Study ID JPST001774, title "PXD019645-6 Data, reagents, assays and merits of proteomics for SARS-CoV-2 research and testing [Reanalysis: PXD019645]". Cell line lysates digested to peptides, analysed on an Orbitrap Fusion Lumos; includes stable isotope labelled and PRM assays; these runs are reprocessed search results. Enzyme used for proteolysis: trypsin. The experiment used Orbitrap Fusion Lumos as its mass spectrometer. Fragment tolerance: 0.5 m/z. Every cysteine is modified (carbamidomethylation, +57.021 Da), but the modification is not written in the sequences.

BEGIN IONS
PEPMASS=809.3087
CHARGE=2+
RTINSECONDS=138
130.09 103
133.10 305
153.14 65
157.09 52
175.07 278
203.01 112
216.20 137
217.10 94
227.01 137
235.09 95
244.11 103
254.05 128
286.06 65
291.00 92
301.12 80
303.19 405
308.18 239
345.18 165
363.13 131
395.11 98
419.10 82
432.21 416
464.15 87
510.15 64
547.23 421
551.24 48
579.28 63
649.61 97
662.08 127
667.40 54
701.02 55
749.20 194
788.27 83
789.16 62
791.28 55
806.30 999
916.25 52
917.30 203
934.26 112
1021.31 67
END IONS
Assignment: TTCM(+15.99)SSQGSDDEQR
ID confidence: almost certain
Runners-up: n/a
Molecular formula: C58H96N20O30S2
Precursor mass error: -0.9 ppm
Explained intensity: 62%
Bonds covered: 10 of 13
Stretches of unproven order: S9-D10, Q13-R14
Marked peaks:
mz,ion
303.19,y2
432.21,y3
547.23,y4
749.20,y6
806.30,y7
934.26,y8
1021.31,y9
203.01,b2
363.13,b3
510.15,b4
157.09,y1-H2O
286.06,y2-NH3
788.27,y7-H2O
916.25,y8-H2O
917.30,y8-NH3
345.18,b3-H2O
579.28,b5-H2O
175.07,y1 or a2